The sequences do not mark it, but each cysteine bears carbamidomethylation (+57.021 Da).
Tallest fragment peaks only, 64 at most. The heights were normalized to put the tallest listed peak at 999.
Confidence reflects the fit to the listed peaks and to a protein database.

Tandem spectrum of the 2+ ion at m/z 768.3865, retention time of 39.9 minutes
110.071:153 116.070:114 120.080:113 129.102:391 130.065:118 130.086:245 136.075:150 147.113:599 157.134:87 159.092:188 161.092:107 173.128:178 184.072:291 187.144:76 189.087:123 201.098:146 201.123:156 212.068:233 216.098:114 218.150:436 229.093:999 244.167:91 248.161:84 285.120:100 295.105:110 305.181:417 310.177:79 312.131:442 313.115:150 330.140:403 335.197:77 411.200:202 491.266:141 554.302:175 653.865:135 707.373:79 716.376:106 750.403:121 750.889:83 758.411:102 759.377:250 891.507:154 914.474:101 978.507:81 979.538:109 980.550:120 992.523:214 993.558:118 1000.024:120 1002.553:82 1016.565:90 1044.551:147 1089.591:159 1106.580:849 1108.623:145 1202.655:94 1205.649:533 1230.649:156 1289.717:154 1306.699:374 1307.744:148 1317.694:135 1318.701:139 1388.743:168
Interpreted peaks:
129.102: y1-H2O
130.086: y1-NH3
147.113: y1
159.092: imm(W)
201.098: a2
201.123: y2-NH3
212.068: b2-NH3
216.098: int NT
218.150: y2
229.093: b2
305.181: y3
312.131: b3-H2O
313.115: b3-NH3
330.140: b3
411.200: b4-H2O
491.266: y4
759.377: prec-NH3^2+
992.523: y8
1106.580: y9
1205.649: y10
1306.699: y11
Interpretation: NNTVNTMRLWSAK selected as M+1
Confidence: fairly high, 90%
Modified residues: none | Monoisotopic mass: 1533.7722 Da | Share of listed intensity explained: 59% | Protein match: Glycogen phosphorylase, brain form (PYGB, P11216) | Position in protein: 236-248 | Taxon: Homo sapiens | Measured neutral mass: 1534.758 Da (M+1 peak) | Order taken from the database: T6-L9

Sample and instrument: Organism: Homo sapiens. The peptides come from proteins digested with trypsin. Fragmentation: HCD.